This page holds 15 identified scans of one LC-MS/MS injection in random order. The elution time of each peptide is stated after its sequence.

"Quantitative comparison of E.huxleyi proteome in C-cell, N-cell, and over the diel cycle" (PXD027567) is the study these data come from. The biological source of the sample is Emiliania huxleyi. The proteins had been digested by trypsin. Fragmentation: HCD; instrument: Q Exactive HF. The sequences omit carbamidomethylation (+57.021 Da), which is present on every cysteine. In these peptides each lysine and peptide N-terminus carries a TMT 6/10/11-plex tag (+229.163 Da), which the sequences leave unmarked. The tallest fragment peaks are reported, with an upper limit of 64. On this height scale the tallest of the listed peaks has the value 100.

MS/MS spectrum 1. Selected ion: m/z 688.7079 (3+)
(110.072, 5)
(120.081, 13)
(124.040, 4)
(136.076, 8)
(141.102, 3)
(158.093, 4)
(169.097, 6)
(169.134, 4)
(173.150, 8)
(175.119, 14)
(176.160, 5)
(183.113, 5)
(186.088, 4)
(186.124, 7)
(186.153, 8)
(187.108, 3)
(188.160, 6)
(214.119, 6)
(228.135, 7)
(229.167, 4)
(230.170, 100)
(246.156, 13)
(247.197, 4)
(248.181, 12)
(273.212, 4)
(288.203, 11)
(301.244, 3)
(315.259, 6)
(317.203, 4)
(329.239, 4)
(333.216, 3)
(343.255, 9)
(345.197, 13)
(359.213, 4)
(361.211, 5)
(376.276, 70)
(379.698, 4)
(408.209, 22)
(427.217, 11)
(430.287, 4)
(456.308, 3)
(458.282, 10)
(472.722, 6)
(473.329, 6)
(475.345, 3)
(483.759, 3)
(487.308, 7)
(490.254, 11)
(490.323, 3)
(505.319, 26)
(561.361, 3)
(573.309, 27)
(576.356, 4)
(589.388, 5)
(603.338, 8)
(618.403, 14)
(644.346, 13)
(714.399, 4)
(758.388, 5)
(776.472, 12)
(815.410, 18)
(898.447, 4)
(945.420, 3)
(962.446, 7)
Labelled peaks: 376.28 -> y1+ +K; 505.32 -> y2+ +E; 618.40 -> y3+ +L; 776.47 -> y5+ +SA; 345.20 -> b1+ +D; 458.28 -> b2+ +I; 573.31 -> b3+ +D; 644.35 -> b4+ +A; 758.39 -> b5+ +N; 815.41 -> b6+ +G; 962.45 -> b7+ +M(+15.99); 487.31 -> y2-H2O+; 898.45 -> b7-CH4SO+; 945.42 -> b7-NH3+; 317.20 -> a1+; 430.29 -> a2+; 230.17 -> tag ion
Matches:
* DIDANGM(+15.99)LNVSALEK: confident, 99%
RT (min): 164.0

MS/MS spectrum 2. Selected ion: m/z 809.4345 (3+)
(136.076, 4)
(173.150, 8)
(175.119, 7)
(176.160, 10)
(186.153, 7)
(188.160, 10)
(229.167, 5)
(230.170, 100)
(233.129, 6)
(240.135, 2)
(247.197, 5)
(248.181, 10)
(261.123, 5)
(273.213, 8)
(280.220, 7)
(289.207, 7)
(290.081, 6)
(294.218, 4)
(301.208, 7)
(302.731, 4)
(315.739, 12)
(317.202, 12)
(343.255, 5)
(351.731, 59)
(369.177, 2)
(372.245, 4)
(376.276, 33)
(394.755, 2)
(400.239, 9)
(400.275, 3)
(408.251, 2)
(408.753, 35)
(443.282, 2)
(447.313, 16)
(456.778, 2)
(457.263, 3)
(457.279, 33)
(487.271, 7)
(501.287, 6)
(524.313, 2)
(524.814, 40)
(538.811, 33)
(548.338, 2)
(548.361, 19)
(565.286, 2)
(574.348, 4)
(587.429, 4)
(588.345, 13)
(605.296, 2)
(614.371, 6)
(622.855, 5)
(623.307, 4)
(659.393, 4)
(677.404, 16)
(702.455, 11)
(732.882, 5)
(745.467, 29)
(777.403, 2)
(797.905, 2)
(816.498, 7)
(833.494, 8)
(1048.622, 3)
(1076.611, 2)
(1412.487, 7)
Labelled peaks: 376.28 -> y1+ +K; 447.31 -> y2+ +A; 548.36 -> y3+ +T; 677.40 -> y4+ +E; 833.49 -> y6+ +GV; 587.43 -> b1+ +K; 294.22 -> b1++; 702.46 -> b2+ +D; 351.73 -> b2++; 816.50 -> b3+ +N; 408.75 -> b3++; 457.28 -> b4++ +P; 1076.61 -> b5+ +Y; 538.81 -> b5++; 588.35 -> b6++ +V; 732.88 -> b8++ +CE; 659.39 -> y4-H2O+; 400.24 -> b3-NH3++; 1048.62 -> a5+; 233.13 -> internal-PY-CO; 261.12 -> internal-PY; 290.08 -> internal-CE; 136.08 -> immonium Y; 230.17 -> tag ion
Matches:
* KDNPYVCEEGVETAK: confident, 99%
RT (min): 89.7

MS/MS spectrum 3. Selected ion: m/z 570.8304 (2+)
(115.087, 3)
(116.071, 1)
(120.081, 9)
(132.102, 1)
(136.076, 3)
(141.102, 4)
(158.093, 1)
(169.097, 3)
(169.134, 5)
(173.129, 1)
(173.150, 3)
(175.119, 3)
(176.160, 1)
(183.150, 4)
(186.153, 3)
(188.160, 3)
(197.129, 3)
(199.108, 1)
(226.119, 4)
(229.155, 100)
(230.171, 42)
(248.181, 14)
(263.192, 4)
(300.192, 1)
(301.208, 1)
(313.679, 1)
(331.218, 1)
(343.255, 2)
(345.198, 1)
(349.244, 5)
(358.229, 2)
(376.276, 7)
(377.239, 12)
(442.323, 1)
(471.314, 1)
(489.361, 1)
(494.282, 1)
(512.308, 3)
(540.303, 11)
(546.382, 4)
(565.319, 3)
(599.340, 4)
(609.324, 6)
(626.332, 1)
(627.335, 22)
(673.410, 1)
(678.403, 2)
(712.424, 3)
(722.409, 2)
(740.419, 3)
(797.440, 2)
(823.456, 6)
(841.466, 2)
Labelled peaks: 132.10 -> y1+ +L; 229.16 -> y2+ +P; 300.19 -> y3+ +A; 377.24 -> b1+ +F; 540.30 -> b2+ +Y; 627.34 -> b3+ +S; 740.42 -> b4+ +I; 841.47 -> b5+ +T; 609.32 -> b3-H2O+; 722.41 -> b4-H2O+; 823.46 -> b5-H2O+; 349.24 -> a1+; 512.31 -> a2+; 599.34 -> a3+; 712.42 -> a4+; 141.10 -> internal-AP-CO; 169.10 -> internal-AP; 120.08 -> immonium F; 136.08 -> immonium Y; 230.17 -> tag ion
Matches:
* FYSITAPL: confident, 99%
RT (min): 205.7

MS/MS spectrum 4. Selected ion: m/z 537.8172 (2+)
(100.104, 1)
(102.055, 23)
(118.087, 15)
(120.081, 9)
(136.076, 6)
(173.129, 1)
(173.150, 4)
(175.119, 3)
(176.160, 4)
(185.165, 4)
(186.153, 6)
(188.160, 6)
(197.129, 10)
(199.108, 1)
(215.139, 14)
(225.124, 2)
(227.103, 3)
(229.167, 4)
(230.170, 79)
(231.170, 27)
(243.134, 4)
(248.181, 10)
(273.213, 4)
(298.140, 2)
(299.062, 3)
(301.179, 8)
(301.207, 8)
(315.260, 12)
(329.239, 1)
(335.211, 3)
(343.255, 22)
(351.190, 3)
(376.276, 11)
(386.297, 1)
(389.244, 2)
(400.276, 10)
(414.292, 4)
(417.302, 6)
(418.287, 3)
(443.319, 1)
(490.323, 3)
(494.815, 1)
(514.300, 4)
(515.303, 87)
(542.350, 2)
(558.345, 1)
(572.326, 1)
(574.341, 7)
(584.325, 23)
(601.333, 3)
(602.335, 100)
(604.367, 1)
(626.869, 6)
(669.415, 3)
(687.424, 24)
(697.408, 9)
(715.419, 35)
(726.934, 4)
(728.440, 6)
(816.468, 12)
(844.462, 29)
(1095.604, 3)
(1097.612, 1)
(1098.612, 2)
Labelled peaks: 118.09 -> y1+ +V; 231.17 -> y2+ +I; 343.26 -> b1+ +I; 400.28 -> b2+ +G; 515.30 -> b3+ +D; 602.34 -> b4+ +S; 715.42 -> b5+ +I; 844.46 -> b6+ +E; 584.33 -> b4-H2O+; 697.41 -> b5-H2O+; 315.26 -> a1+; 574.34 -> a4+; 687.42 -> a5+; 816.47 -> a6+; 215.14 -> internal-IE-CO; 225.12 -> internal-IE-H2O; 243.13 -> internal-IE; 102.06 -> immonium E; 230.17 -> tag ion
Matches:
* IGDSIEIV: confident, 99%
RT (min): 184.8

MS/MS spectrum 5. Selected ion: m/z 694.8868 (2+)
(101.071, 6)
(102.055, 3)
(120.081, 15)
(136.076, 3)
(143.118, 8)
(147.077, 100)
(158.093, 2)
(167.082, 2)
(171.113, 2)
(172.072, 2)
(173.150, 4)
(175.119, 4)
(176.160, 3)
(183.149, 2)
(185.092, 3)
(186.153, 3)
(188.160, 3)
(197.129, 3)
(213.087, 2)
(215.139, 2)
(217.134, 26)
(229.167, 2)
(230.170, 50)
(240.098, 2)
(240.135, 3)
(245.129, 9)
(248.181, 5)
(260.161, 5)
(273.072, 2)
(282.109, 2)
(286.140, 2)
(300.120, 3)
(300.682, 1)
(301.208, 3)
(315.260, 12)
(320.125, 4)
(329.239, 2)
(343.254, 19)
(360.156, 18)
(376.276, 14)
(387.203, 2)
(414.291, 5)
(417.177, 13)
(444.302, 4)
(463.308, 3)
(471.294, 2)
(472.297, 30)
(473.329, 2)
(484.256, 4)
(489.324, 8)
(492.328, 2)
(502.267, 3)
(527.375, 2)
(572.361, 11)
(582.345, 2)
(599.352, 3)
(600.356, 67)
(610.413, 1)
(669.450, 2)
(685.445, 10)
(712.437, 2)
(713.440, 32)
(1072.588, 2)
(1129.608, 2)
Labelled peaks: 147.08 -> y1+ +Q; 260.16 -> y2+ +I; 343.25 -> b1+ +I; 472.30 -> b2+ +E; 600.36 -> b3+ +Q; 713.44 -> b4+ +L; 1072.59 -> b7+ +PFD; 1129.61 -> b8+ +G; 582.35 -> b3-H2O+; 315.26 -> a1+; 444.30 -> a2+; 572.36 -> a3+; 685.45 -> a4+; 143.12 -> internal-GI-CO; 171.11 -> internal-GI; 217.13 -> internal-PF-CO; 245.13 -> internal-PF; 286.14 -> internal-DGI; 320.13 -> internal-FDG; 360.16 -> internal-PFD; 417.18 -> internal-PFDG; 101.07 -> immonium Q; 102.06 -> immonium E; 120.08 -> immonium F; 230.17 -> tag ion
Matches:
* IEQLPFDGIQ: confident, 99%
RT (min): 199.8

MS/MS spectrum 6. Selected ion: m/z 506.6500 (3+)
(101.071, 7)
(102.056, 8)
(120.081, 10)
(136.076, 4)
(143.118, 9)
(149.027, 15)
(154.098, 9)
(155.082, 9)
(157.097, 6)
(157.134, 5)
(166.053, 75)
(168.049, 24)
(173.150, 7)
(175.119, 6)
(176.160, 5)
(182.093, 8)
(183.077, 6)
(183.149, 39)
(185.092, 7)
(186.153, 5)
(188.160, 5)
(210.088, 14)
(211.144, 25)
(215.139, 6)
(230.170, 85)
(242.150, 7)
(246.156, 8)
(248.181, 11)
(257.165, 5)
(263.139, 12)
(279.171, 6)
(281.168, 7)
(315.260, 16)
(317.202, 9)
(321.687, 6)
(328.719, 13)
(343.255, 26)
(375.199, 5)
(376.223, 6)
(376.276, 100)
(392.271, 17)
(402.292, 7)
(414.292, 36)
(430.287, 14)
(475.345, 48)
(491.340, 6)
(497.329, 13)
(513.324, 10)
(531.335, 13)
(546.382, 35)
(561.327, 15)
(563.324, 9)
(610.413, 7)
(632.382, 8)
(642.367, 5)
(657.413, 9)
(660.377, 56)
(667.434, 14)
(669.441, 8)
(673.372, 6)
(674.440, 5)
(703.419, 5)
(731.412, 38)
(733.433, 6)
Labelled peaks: 376.28 -> y1+ +K; 475.35 -> y2+ +V; 546.38 -> y3+ +A; 674.44 -> y4+ +Q; 317.20 -> b1+ +S; 430.29 -> b2+ +I; 531.34 -> b3+ +T; 660.38 -> b4+ +E; 731.41 -> b5+ +A; 657.41 -> y4-NH3+; 513.32 -> b3-H2O+; 642.37 -> b4-H2O+; 402.29 -> a2+; 632.38 -> a4+; 703.42 -> a5+; 101.07 -> immonium Q; 102.06 -> immonium E; 230.17 -> tag ion
Matches:
* SITEAIQAVK: confident, 99%
RT (min): 159.6

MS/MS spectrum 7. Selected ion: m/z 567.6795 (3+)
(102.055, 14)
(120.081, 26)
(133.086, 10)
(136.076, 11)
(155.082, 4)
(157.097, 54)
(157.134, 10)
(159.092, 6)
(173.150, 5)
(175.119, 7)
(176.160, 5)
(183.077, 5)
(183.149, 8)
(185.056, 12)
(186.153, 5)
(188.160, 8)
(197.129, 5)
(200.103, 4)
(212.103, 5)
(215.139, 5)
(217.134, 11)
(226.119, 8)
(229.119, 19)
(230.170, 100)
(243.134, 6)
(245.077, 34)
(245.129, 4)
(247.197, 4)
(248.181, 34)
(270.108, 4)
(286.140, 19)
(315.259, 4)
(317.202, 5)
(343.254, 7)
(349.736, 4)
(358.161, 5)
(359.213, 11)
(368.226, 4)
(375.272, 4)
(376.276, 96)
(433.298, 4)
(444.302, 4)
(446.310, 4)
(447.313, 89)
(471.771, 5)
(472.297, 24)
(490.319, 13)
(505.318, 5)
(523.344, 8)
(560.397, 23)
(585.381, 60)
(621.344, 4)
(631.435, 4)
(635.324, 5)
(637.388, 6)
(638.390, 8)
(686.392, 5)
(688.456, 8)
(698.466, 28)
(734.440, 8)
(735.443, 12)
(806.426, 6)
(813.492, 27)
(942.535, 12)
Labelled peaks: 376.28 -> y1+ +K; 447.31 -> y2+ +A; 560.40 -> y3+ +L; 631.44 -> y4+ +A; 688.46 -> y5+ +G; 359.21 -> b1+ +E; 472.30 -> b2+ +L; 585.38 -> b3+ +L; 698.47 -> b4+ +L; 813.49 -> b5+ +D; 942.54 -> b6+ +E; 444.30 -> a2+; 200.10 -> internal-AGA; 229.12 -> internal-LD; 245.08 -> internal-DE; 358.16 -> internal-LDE; 102.06 -> immonium E; 230.17 -> tag ion
Matches:
* ELLLDEAGALAK: confident, 99%
RT (min): 191.8

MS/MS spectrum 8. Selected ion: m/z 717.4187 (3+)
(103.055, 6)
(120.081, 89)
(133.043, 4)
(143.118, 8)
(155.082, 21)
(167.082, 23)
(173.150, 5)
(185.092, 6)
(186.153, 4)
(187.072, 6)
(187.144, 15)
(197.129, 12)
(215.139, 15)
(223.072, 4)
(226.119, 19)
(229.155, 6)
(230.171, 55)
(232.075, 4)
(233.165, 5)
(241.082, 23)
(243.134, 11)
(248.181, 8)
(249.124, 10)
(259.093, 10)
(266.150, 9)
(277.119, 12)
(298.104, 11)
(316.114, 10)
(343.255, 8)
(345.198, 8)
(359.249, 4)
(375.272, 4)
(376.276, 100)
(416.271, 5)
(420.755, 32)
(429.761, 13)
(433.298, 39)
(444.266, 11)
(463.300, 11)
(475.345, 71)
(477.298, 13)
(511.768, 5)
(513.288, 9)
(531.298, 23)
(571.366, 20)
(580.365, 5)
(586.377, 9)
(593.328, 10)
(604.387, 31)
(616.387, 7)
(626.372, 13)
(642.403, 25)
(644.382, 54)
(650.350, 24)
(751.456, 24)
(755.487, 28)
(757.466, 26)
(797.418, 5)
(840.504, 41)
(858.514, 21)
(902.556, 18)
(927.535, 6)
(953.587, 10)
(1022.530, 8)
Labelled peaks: 376.28 -> y1+ +K; 475.35 -> y2+ +V; 604.39 -> y3+ +E; 751.46 -> y4+ +F; 345.20 -> b1+ +D; 444.27 -> b2+ +V; 531.30 -> b3+ +S; 644.38 -> b4+ +L; 757.47 -> b5+ +L; 858.51 -> b6+ +T; 359.25 -> y1-NH3+; 586.38 -> y3-H2O+; 513.29 -> b3-H2O+; 626.37 -> b4-H2O+; 840.50 -> b6-H2O+; 953.59 -> b7-H2O+; 416.27 -> a2+; 616.39 -> a4+; 187.07 -> internal-EG; 187.14 -> internal-LT-CO; 197.13 -> internal-LT-H2O; 215.14 -> internal-LT; 241.08 -> internal-EE-H2O; 243.13 -> internal-IE; 249.12 -> internal-FE-CO; 259.09 -> internal-EE; 277.12 -> internal-FE; 298.10 -> internal-EEG-H2O; 316.11 -> internal-EEG; 120.08 -> immonium F; 230.17 -> tag ion
Matches:
* DVSLLTIEEGIFEVK: confident, 99%
RT (min): 239.2

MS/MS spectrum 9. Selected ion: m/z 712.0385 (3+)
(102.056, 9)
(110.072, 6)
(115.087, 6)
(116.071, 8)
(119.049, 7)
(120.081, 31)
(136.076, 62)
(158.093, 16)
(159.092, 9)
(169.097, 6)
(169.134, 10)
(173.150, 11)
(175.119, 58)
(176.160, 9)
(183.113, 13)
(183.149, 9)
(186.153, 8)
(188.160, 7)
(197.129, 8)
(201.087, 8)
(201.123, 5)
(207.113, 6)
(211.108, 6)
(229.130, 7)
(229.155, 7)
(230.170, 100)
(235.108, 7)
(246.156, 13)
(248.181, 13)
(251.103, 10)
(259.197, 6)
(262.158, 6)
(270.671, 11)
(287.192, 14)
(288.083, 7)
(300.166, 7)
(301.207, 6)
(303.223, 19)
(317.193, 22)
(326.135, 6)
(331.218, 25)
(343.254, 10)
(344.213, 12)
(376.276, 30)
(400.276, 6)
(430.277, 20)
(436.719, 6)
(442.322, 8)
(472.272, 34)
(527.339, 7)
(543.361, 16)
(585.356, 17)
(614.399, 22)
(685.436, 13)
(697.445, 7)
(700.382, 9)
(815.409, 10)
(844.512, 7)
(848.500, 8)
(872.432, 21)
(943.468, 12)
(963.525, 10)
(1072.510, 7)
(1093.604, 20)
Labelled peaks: 175.12 -> y1+ +R; 246.16 -> y2+ +A; 317.19 -> y3+ +A; 430.28 -> y4+ +L; 543.36 -> y5+ +L; 614.40 -> y6+ +A; 685.44 -> y7+ +A; 848.50 -> y8+ +Y; 963.53 -> y9+ +D; 344.21 -> b1+ +N; 472.27 -> b2+ +Q; 585.36 -> b3+ +L; 700.38 -> b4+ +D; 815.41 -> b5+ +D; 872.43 -> b6+ +G; 943.47 -> b7+ +A; 1072.51 -> b8+ +E; 158.09 -> y1-NH3+; 229.13 -> y2-NH3+; 300.17 -> y3-NH3+; 201.09 -> internal-AE; 207.11 -> internal-YA-CO; 235.11 -> internal-YA; 288.08 -> internal-DDG; 102.06 -> immonium E; 136.08 -> immonium Y; 230.17 -> tag ion
Matches:
* NQLDDGAEVDYAALLAAR: confident, 99%
RT (min): 189.0

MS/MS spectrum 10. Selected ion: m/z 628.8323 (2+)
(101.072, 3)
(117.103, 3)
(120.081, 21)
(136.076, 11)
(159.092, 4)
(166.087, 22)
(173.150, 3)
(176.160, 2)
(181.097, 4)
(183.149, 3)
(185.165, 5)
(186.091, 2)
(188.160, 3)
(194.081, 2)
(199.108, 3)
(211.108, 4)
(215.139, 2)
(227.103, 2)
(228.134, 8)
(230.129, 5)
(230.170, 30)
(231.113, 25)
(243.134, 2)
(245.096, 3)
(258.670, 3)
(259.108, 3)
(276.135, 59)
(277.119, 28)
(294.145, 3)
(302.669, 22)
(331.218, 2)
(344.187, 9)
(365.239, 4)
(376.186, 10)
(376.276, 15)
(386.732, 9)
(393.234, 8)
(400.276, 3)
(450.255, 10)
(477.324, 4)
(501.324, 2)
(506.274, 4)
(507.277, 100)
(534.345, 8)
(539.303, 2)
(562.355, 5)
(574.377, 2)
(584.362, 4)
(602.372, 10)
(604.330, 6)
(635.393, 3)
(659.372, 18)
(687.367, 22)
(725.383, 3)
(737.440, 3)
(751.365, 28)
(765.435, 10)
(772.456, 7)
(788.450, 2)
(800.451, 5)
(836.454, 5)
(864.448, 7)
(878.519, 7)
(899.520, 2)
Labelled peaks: 166.09 -> y1+ +F; 294.15 -> y2+ +Q; 393.23 -> b1+ +Y; 450.26 -> b2+ +G; 507.28 -> b3+ +G; 604.33 -> b4+ +P; 751.37 -> b5+ +M(+15.99); 864.45 -> b6+ +I; 276.14 -> y2-H2O+; 277.12 -> y2-NH3+; 376.19 -> y3-NH3+; 687.37 -> b5-CH4SO+; 800.45 -> b6-CH4SO+; 899.52 -> b7-CH4SO+; 365.24 -> a1+; 836.45 -> a6+; 228.13 -> internal-VQ; 245.10 -> internal-PM(+15.99); 101.07 -> immonium Q; 120.08 -> immonium F; 136.08 -> immonium Y; 230.17 -> tag ion
Matches:
* YGGPM(+15.99)IVQF: confident, 99%
RT (min): 178.3

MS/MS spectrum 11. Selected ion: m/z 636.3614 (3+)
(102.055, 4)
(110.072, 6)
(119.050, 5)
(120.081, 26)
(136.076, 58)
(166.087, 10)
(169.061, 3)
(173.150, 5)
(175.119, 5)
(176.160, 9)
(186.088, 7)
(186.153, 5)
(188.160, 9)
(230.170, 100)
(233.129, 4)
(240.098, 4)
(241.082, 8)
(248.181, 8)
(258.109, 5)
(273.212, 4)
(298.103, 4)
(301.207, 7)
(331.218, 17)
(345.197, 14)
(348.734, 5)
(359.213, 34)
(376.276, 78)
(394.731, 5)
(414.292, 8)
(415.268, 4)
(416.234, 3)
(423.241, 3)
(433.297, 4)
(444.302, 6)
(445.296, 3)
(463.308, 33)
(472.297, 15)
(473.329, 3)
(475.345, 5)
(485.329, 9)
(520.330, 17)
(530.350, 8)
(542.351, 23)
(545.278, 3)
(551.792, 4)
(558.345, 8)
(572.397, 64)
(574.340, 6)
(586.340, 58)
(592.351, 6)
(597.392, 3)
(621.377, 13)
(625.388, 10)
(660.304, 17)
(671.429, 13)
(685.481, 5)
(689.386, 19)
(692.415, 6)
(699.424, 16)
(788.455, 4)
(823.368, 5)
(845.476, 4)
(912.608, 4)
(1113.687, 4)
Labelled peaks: 376.28 -> y1+ +K; 463.31 -> y2+ +S; 520.33 -> y3+ +G; 621.38 -> y4+ +T; 692.42 -> y5+ +A; 301.21 -> b1+ +A; 414.29 -> b2+ +I; 485.33 -> b3+ +A; 542.35 -> b4+ +G; 689.39 -> b5+ +M(+15.99); 788.46 -> b6+ +V; 845.48 -> b7+ +G; 445.30 -> y2-H2O+; 625.39 -> b5-CH4SO+; 273.21 -> a1+; 102.06 -> immonium E; 230.17 -> tag ion
Matches:
* AIAGM(+15.99)VGQELATGSK: confident, 99%
RT (min): 132.7

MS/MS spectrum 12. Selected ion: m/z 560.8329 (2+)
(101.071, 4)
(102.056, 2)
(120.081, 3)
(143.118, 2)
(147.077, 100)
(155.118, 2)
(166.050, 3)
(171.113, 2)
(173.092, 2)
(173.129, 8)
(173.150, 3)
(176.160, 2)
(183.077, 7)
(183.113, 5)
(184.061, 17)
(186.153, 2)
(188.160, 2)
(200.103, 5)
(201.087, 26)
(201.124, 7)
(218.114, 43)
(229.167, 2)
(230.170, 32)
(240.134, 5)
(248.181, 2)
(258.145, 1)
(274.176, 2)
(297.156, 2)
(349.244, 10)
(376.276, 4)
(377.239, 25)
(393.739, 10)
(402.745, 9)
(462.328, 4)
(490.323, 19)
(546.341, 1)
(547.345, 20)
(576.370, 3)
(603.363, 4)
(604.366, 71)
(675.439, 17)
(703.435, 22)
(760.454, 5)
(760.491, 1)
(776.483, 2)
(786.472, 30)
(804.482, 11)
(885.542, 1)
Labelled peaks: 147.08 -> y1+ +Q; 218.11 -> y2+ +A; 377.24 -> b1+ +F; 490.32 -> b2+ +L; 547.35 -> b3+ +G; 604.37 -> b4+ +G; 703.44 -> b5+ +V; 804.48 -> b6+ +T; 200.10 -> y2-H2O+; 201.09 -> y2-NH3+; 786.47 -> b6-H2O+; 885.54 -> b7-H2O+; 349.24 -> a1+; 462.33 -> a2+; 576.37 -> a4+; 675.44 -> a5+; 776.48 -> a6+; 143.12 -> internal-LG-CO; 171.11 -> internal-LG; 173.13 -> internal-VT-CO; 183.11 -> internal-VT-H2O; 201.12 -> internal-VT; 240.13 -> internal-GVT-H2O; 258.15 -> internal-GVT; 101.07 -> immonium Q; 120.08 -> immonium F; 230.17 -> tag ion
Matches:
* FLGGVTVAQ: confident, 99%
RT (min): 165.6

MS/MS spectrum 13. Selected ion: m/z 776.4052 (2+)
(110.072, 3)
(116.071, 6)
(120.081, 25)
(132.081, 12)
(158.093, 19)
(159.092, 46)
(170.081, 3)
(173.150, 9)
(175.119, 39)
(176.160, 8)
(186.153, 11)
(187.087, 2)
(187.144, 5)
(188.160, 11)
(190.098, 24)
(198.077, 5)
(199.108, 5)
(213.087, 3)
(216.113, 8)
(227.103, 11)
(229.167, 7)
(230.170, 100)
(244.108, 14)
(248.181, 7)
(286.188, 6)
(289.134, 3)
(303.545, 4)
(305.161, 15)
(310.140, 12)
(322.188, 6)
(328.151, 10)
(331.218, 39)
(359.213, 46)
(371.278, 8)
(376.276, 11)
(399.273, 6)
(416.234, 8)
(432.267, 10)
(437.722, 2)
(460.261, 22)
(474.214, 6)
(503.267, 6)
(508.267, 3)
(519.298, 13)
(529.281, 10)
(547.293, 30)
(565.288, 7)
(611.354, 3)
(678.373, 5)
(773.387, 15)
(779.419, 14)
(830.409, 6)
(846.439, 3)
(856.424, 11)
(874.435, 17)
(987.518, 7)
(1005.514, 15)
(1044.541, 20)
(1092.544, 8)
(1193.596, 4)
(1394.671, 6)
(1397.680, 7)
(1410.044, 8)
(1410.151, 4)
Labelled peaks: 175.12 -> y1+ +R; 322.19 -> y2+ +F; 508.27 -> y3+ +W; 565.29 -> y4+ +G; 678.37 -> y5+ +I; 779.42 -> y6+ +T; 1005.51 -> y8+ +PE; 503.27 -> y8++; 1092.54 -> y9+ +S; 1193.60 -> y10+ +T; 359.21 -> b1+ +E; 460.26 -> b2+ +T; 547.29 -> b3+ +S; 773.39 -> b5+ +PE; 874.44 -> b6+ +T; 987.52 -> b7+ +I; 1044.54 -> b8+ +G; 158.09 -> y1-NH3+; 305.16 -> y2-NH3+; 529.28 -> b3-H2O+; 856.42 -> b6-H2O+; 331.22 -> a1+; 432.27 -> a2+; 519.30 -> a3+; 846.44 -> a6+; 199.11 -> internal-PE-CO; 216.11 -> internal-GW-CO; 227.10 -> internal-PE; 244.11 -> internal-GW; 310.14 -> internal-PET-H2O; 328.15 -> internal-PET; 120.08 -> immonium F; 159.09 -> immonium W; 230.17 -> tag ion
Matches:
* ETSPETIGWFR: confident, 99%
RT (min): 151.4

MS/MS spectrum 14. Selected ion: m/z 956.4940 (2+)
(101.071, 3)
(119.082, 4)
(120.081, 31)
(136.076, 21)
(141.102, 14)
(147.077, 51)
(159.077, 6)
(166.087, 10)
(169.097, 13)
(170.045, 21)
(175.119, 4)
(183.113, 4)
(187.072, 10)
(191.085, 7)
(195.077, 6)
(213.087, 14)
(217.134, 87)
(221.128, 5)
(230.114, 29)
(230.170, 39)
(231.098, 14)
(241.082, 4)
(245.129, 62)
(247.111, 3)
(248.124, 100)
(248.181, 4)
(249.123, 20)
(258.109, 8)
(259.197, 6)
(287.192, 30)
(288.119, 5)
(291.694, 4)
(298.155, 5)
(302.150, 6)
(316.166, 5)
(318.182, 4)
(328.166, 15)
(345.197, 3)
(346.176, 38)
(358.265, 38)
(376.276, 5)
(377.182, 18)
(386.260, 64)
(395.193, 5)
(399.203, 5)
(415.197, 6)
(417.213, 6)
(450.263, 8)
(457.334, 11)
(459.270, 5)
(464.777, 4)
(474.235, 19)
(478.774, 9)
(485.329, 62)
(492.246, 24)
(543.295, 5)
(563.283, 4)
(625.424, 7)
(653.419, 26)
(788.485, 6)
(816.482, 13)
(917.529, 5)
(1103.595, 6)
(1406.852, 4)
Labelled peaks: 147.08 -> y1+ +Q; 248.12 -> y2+ +T; 395.19 -> y3+ +F; 492.25 -> y4+ +P; 563.28 -> y5+ +A; 287.19 -> b1+ +G; 386.26 -> b2+ +V; 485.33 -> b3+ +V; 653.42 -> b5+ +PA; 816.48 -> b6+ +Y; 917.53 -> b7+ +T; 1103.60 -> b9+ +GE; 230.11 -> y2-H2O+; 231.10 -> y2-NH3+; 377.18 -> y3-H2O+; 474.24 -> y4-H2O+; 259.20 -> a1+; 358.27 -> a2+; 457.33 -> a3+; 625.42 -> a5+; 788.49 -> a6+; 141.10 -> internal-PA-CO; 159.08 -> internal-TG; 169.10 -> internal-PA; 187.07 -> internal-GE; 217.13 -> internal-PF-CO; 221.13 -> internal-FT-CO; 245.13 -> internal-PF; 247.11 -> internal-VM(+15.99); 249.12 -> internal-FT; 288.12 -> internal-TGE; 316.17 -> internal-APF; 328.17 -> internal-PFT-H2O; 346.18 -> internal-PFT; 417.21 -> internal-APFT; 101.07 -> immonium Q; 120.08 -> immonium F; 136.08 -> immonium Y; 230.17 -> tag ion
Matches:
* GVVPAYTGEVM(+15.99)APFTQ: confident, 99%
RT (min): 184.9

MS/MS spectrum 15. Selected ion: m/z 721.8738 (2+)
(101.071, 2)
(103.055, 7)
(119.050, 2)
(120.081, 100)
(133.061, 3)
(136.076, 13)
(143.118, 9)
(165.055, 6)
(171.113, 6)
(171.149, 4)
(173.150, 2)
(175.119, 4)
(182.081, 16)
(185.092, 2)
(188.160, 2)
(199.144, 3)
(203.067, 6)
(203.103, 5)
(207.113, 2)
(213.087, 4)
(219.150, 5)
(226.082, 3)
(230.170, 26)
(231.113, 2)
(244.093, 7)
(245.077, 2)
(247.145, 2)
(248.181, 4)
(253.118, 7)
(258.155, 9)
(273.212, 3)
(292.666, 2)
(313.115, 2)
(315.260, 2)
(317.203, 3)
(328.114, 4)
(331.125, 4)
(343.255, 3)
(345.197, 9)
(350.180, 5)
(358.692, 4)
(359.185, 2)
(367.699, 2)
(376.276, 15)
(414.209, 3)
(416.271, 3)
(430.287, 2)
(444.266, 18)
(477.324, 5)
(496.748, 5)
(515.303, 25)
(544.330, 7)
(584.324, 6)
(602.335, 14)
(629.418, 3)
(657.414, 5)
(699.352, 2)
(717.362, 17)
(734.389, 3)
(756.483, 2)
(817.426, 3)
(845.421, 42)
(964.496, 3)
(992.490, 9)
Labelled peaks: 182.08 -> y1+ +Y; 253.12 -> y2+ +A; 345.20 -> b1+ +D; 444.27 -> b2+ +V; 515.30 -> b3+ +A; 602.34 -> b4+ +S; 717.36 -> b5+ +D; 845.42 -> b6+ +Q; 992.49 -> b7+ +F; 584.32 -> b4-H2O+; 699.35 -> b5-H2O+; 317.20 -> a1+; 416.27 -> a2+; 817.43 -> a6+; 964.50 -> a7+; 143.12 -> internal-VA-CO; 171.11 -> internal-VA; 171.15 -> internal-VV-CO; 199.14 -> internal-VV; 203.07 -> internal-SD; 219.15 -> internal-FV-CO; 244.09 -> internal-DQ; 247.15 -> internal-FV; 313.12 -> internal-SDQ-H2O; 331.13 -> internal-SDQ; 101.07 -> immonium Q; 120.08 -> immonium F; 136.08 -> immonium Y; 230.17 -> tag ion
Matches:
* DVASDQFVVAY: confident, 99%
RT (min): 175.5